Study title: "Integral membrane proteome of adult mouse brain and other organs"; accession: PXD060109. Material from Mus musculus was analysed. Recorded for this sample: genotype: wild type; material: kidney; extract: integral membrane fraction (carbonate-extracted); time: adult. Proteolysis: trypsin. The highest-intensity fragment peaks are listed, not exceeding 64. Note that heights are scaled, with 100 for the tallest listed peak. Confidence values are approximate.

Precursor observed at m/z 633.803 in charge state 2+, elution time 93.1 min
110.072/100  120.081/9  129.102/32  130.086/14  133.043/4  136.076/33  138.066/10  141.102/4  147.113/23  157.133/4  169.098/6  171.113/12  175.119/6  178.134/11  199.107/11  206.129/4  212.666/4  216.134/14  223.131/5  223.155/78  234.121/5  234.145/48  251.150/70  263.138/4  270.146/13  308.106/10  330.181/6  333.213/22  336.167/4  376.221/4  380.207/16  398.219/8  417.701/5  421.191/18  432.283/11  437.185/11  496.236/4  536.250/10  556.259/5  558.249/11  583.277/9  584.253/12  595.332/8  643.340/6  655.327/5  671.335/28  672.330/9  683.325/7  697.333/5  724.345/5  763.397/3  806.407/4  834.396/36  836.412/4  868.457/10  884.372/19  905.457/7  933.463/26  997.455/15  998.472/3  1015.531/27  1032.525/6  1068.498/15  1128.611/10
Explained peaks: {"y1": 175.119, "y3": 496.236, "y5": 724.345, "y6": 884.372, "y7": 997.455, "y8": 1068.498, "y9++": 583.277, "b2": 199.107, "b3": 270.146, "a2": 171.113, "imm F": 120.081, "imm C(cam)": 133.043}
Suggested sequence: TPALC(+57.02)EVFC(+71.04)R
Est. probability: 40%
Alternatives: anything else (60%)